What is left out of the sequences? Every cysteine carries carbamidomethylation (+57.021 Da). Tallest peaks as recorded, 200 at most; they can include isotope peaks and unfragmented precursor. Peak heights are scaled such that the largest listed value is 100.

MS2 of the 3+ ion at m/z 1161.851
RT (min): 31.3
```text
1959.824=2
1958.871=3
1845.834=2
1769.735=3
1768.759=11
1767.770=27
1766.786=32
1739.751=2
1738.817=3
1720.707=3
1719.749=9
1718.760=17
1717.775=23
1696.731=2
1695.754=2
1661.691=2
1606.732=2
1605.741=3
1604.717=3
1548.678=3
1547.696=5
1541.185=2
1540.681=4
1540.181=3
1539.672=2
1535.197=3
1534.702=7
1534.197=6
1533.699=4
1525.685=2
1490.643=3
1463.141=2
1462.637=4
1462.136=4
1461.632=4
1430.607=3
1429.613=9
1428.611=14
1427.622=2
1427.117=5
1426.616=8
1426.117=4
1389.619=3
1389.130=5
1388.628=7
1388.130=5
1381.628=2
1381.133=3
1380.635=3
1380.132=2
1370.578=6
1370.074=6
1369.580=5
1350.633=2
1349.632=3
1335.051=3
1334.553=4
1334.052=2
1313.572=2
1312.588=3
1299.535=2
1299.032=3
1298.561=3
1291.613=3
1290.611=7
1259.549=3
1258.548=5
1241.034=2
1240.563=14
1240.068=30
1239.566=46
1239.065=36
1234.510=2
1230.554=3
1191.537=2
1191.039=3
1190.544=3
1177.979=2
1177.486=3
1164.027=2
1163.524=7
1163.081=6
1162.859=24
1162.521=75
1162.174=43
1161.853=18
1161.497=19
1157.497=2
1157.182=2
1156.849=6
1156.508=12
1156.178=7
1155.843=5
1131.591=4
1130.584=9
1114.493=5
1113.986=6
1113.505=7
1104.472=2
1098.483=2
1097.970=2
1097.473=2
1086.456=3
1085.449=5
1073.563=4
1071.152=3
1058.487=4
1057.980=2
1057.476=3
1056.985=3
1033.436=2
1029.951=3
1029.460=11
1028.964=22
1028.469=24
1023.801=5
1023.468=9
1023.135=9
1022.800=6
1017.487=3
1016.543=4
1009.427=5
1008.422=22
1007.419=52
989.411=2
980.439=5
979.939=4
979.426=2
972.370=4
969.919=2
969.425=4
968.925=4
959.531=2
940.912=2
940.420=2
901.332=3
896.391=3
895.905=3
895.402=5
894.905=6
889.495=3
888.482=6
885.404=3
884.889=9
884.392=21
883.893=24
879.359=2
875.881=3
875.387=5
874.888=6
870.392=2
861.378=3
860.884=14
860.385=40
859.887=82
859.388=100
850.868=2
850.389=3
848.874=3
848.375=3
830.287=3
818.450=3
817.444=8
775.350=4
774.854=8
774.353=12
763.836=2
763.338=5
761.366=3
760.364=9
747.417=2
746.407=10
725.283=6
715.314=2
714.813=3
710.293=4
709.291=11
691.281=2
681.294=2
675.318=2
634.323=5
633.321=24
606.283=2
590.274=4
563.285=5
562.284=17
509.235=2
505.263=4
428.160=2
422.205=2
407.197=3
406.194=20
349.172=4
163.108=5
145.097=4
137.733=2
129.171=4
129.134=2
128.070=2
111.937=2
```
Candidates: no reliable match
Precursor neutral mass: 3482.531 Da

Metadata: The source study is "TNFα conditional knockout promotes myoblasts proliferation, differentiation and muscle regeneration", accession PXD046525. Species sampled: Mus musculus. Experimental condition: material: primary myoblasts; genotype: floxed control (Tnf flox); time: 2 days differentiation; extract: nuclear protein fraction. The peptides result from digestion with trypsin. Instrument: Orbitrap Exploris 480 (fragmentation by HCD).